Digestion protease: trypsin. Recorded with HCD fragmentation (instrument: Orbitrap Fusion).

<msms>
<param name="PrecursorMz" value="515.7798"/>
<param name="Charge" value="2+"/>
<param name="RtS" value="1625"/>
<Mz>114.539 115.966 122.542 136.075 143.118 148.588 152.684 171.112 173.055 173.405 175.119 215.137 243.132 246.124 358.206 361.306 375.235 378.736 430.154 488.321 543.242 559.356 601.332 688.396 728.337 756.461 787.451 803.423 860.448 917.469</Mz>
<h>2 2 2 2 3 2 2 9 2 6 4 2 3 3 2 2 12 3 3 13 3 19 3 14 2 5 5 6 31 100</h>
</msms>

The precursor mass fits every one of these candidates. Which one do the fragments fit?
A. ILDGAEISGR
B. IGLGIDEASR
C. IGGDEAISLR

Option C, IGGDEAISLR. Matched b and y ion counts: 2 for A, 4 for B and 10 for C.

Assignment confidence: 0.99
Fragment ions: 175.119 y1+ | 375.235 y3+ | 488.321 y4+ | 559.356 y5+ | 688.396 y6+ | 803.423 y7+ | 860.448 y8+ | 917.469 y9+ | 171.112 b2+ | 543.242 b6+ | 358.206 y3-NH3+ | 143.118 a2+ | 173.055 GD internal